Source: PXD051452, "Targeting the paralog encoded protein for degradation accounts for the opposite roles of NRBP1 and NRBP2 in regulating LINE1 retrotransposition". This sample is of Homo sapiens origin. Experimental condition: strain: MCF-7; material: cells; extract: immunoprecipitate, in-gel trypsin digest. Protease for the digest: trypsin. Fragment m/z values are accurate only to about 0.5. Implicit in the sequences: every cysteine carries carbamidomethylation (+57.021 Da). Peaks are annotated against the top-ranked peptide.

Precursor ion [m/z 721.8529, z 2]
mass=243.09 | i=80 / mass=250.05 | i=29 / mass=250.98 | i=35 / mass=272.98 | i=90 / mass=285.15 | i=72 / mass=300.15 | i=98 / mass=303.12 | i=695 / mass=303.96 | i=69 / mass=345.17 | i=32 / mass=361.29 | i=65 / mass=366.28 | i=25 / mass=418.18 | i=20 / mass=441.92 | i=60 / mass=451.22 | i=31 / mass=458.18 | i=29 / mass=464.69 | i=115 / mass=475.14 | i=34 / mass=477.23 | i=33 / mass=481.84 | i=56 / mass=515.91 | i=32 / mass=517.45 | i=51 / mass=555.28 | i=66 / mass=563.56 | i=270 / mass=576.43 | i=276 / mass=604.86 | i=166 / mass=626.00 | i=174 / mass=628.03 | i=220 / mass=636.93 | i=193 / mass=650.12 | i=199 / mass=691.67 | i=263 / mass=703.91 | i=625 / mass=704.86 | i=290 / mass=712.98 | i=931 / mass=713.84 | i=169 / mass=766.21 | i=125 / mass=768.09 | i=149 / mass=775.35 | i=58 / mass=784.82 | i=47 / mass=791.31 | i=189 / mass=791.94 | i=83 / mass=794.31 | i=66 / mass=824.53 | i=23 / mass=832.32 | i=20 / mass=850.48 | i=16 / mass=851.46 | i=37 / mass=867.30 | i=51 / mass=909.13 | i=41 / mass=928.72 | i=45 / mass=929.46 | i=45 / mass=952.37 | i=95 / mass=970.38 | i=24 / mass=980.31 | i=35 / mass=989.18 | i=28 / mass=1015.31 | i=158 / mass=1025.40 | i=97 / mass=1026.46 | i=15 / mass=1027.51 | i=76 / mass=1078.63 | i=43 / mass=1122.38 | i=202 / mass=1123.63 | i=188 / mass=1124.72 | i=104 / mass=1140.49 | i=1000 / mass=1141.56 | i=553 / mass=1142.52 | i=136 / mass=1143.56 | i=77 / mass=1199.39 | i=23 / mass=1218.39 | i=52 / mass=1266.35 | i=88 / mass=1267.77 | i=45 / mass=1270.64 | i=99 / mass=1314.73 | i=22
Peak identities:
303.12: y2 +KR
418.18: y3 +D
576.43: y5 +SA
791.31: y7 +NT
464.69: y8^2+ +H
1015.31: y9 +S
636.93: y11^2+ +EQ
300.15: b3 +GIE
766.21: b7
867.30: b8 +T
1025.40: b10 +SA
1140.49: b11 +D
285.15: y2-H2O
850.48: b8-NH3
1122.38: b11-H2O
712.98: precursor-H2O^2+
1026.46: b10 13C
1141.56: b11 13C
Top candidate: GIEQSHNTSADKR
Assignment confidence: secure, 99%
Precursor error: +0.2 ppm | Explained intensity: 49% | Bonds covered: 9 of 12 | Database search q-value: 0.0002 | Species: Homo sapiens | Precursor neutral mass: 1441.691 Da